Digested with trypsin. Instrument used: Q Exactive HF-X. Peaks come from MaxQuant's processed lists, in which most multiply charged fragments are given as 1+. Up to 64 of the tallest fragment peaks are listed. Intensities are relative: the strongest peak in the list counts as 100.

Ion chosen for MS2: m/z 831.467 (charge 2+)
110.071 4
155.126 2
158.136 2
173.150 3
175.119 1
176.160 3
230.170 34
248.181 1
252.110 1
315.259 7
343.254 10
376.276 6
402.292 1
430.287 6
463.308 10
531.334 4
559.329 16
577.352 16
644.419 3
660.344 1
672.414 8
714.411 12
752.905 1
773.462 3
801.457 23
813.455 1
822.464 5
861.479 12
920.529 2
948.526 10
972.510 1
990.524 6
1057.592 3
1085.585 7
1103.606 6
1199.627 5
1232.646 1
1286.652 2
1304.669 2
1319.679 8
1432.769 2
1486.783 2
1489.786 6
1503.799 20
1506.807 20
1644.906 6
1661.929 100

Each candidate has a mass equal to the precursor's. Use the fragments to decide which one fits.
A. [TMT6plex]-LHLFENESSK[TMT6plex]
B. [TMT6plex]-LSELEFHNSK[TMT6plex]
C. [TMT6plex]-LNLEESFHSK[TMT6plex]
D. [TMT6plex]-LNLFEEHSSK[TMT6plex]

[TMT6plex]-LSELEFHNSK[TMT6plex], option B. Matches among the b and y ions: 7 for A, 19 for B, 7 for C and 7 for D.

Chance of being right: 0.99
Ion assignments: {"imm. H": 110.071, "tag ion": 230.170, "internal HN": 252.110, "a1": 315.259, "b1": 343.254, "y1": 376.276, "a2": 402.292, "b2": 430.287, "y2": 463.308, "a3": 531.334, "b3": 559.329, "y3": 577.352, "a4": 644.419, "y9++": 660.344, "b4": 672.414, "y4": 714.411, "a5": 773.462, "b5": 801.457, "prec-H2O++": 822.464, "y5": 861.479, "a6": 920.529, "b6": 948.526, "y6-H2O": 972.510, "y6": 990.524, "a7": 1057.592, "b7": 1085.585, "y7": 1103.606, "b8": 1199.627, "y8": 1232.646, "b9": 1286.652, "y9": 1319.679, "prec": 1661.929}